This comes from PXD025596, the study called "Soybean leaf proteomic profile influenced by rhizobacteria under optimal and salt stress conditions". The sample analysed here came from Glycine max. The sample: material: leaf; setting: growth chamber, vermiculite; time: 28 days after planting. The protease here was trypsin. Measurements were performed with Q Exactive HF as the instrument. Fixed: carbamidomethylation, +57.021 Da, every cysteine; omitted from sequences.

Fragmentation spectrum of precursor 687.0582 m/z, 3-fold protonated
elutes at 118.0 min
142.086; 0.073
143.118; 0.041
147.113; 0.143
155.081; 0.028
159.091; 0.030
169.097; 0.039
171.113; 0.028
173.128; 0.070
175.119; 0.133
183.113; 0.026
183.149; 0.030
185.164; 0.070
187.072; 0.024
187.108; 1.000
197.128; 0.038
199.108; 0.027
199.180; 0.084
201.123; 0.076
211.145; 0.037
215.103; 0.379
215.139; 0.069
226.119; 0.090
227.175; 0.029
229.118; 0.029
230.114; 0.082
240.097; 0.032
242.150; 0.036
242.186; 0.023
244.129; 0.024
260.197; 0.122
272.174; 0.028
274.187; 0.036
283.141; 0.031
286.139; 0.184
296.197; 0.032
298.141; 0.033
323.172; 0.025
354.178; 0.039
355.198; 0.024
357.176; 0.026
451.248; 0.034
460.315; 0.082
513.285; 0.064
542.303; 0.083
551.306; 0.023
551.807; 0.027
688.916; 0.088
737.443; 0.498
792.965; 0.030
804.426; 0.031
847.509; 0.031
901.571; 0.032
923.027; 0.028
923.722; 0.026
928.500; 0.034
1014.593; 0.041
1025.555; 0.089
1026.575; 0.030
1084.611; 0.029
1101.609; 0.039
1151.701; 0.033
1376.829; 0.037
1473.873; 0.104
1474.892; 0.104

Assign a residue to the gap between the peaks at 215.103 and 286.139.
The distance between the peaks is 71.036, which fits the residue mass of alanine (A), 71.037.

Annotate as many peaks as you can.
147.113 = y1, 260.197 = y2, 460.315 = y4, 901.571 = y8, 1151.701 = y10, 1376.829 = y12, 688.916 = y12(2+), 1473.873 = y13, 737.443 = y13(2+), 923.027 = y17(2+), 215.103 = b2, 286.139 = b3, 357.176 = b4, 242.186 = y2-H2O, 792.965 = y14-NH3(2+), 187.108 = a2, 143.118 = VA-CO internal, 171.113 = VA internal, 173.128 = LS-CO internal, 183.113 = LS-H2O internal, 199.180 = LL-CO internal, 201.123 = LS internal, 226.119 = QP internal, 227.175 = LL internal, 230.114 = TQ internal, 242.150 = QL internal, 244.129 = AAT internal, 323.172 = QPP internal

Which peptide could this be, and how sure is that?
DVAATQPPQHLSQLLSILK
Probability correct: 99%
Could also be: n/a